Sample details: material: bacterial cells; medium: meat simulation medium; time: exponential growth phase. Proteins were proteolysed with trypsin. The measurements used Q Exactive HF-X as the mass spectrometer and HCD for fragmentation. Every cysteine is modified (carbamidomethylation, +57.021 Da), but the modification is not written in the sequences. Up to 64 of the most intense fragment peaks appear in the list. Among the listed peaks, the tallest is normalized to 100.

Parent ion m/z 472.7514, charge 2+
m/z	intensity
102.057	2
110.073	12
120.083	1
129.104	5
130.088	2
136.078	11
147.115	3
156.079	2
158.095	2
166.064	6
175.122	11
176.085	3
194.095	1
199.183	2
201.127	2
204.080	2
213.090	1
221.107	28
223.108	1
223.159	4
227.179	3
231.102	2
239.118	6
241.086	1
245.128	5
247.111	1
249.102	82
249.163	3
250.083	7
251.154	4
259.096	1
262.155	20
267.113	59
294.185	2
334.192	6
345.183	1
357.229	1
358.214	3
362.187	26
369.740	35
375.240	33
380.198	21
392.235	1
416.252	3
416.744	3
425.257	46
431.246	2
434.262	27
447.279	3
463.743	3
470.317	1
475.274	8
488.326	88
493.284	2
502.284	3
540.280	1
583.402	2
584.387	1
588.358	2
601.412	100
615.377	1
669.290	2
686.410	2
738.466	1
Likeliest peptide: EEALAHFK [high]
Mods: none
Chemical formula: C43H65N11O13
Calculated monoisotopic mass: 943.4763 Da
Precursor error: +12.6 ppm
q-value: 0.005
Source protein: Tagatose 1,6-diphosphate aldolase (lacD, A0A1D2LMW7)
Residues: 223-230
Measured neutral mass: 943.488 Da
Stretches of unproven order: A3-L4
Fragment matches: 110.073 [Imm-H], 129.104 [y1-H2O], 502.284 [y4], 147.115 [y1], 463.743 [p-H2O^2], 686.410 [y6], 130.088 [y1-NH3], 294.185 [y2], 231.102 [a2], 102.057 [a1], 431.246 [y3], 241.086 [b2-H2O], 120.083 [Imm-F], 259.096 [b2]